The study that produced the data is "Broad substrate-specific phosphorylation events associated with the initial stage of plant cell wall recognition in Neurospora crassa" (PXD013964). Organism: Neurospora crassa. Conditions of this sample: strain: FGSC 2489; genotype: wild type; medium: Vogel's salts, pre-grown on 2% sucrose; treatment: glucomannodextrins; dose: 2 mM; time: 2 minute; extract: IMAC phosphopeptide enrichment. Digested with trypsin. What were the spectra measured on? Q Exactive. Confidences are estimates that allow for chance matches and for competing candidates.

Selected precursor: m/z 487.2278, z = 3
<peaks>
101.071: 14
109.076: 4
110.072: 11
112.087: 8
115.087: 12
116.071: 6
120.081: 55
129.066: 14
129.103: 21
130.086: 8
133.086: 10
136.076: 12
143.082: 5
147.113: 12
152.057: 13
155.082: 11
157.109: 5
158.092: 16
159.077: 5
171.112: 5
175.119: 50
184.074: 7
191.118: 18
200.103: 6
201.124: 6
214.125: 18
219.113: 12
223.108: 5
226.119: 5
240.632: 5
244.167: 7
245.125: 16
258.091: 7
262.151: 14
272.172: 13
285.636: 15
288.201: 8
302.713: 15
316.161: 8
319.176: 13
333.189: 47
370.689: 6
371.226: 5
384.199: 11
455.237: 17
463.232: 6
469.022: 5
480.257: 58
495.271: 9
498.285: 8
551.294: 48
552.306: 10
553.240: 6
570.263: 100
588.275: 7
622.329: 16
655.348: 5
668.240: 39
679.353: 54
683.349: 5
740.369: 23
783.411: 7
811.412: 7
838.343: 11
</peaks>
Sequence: RT[Phospho]GSADIGAAFASR, probability 0.60; else RTGS[Phospho]ADIGAAFASR, probability 0.35
Source protein: EF hand domain-containing protein (NCU09469, Q7SC12) | Protein's organism: Neurospora crassa | Observed mass: 1458.662 Da
Fragment annotation, assuming the first:
<peaks>
101.071: 14 internal GA-28
109.076: 4 unknown
110.072: 11 unknown
112.087: 8 immonium R-17
115.087: 12 internal AA-28
116.071: 6 unknown
120.081: 55 immonium F
129.066: 14 internal GA
129.103: 21 unknown
130.086: 8 unknown
133.086: 10 unknown
136.076: 12 unknown
143.082: 5 internal AA
147.113: 12 unknown
152.057: 13 unknown
155.082: 11 unknown
157.109: 5 y1-18
158.092: 16 y1-17
159.077: 5 internal SA
171.112: 5 internal IG
175.119: 50 y1
184.074: 7 unknown
191.118: 18 internal AF-28
200.103: 6 internal GAA
201.124: 6 unknown
214.125: 18 unknown
219.113: 12 internal AF
223.108: 5 unknown
226.119: 5 unknown
240.632: 5 y4(2+)
244.167: 7 unknown
245.125: 16 y2-17
258.091: 7 unknown
262.151: 14 y2
272.172: 13 unknown
285.636: 15 b6-98(2+)
288.201: 8 unknown
302.713: 15 unknown
316.161: 8 y3-17
319.176: 13 unknown
333.189: 47 y3
370.689: 6 b8-98(2+)
371.226: 5 unknown
384.199: 11 b4-98
455.237: 17 b5-98
463.232: 6 y4-17
469.022: 5 unknown
480.257: 58 y4
495.271: 9 unknown
498.285: 8 unknown
551.294: 48 y5
552.306: 10 unknown
553.240: 6 unknown
570.263: 100 b6-98
588.275: 7 unknown
622.329: 16 y6
655.348: 5 unknown
668.240: 39 b6
679.353: 54 y7
683.349: 5 b7-98
740.369: 23 b8-98
783.411: 7 unknown
811.412: 7 b9-98
838.343: 11 b8
</peaks>